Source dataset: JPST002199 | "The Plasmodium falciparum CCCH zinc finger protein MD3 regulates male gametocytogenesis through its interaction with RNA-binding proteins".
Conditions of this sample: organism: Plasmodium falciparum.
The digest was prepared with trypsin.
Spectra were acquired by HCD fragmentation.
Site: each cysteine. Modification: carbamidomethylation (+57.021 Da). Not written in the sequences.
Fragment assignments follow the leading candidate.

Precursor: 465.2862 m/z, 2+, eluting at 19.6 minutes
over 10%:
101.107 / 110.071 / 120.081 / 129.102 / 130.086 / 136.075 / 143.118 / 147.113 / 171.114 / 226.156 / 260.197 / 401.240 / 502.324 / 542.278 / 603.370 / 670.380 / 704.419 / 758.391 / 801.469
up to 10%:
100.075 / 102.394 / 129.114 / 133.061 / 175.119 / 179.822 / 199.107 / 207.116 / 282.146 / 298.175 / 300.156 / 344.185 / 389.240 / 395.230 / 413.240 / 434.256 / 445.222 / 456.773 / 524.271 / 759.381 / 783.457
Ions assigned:
ion	m/z
y1 +K	147.11
y2 +L	260.20
y3 +E	389.24
y4 +L	502.32
y5 +T	603.37
y6 +T	704.42
y7 +P	801.47
y7++	401.24
b2 +KP	226.16
b6	670.38
b7 +L	783.46
y1-H2O	129.10
y1-NH3	130.09
a1	101.11
parent-NH3++	456.77
int(PT-CO)	171.11
int(PT)	199.11
int(PTT-H2O)	282.15
int(PTT)	300.16
int(PTTL)	413.24
Ranked matches:
1. KPTTLELK [secure]
PTMs: none | Calculated mass: 928.5593 Da | Matched intensity: 66% | Backbone bonds with an ion: 7 of 7 | Measured neutral mass: 928.558 Da | Termini: one end was not made by the enzyme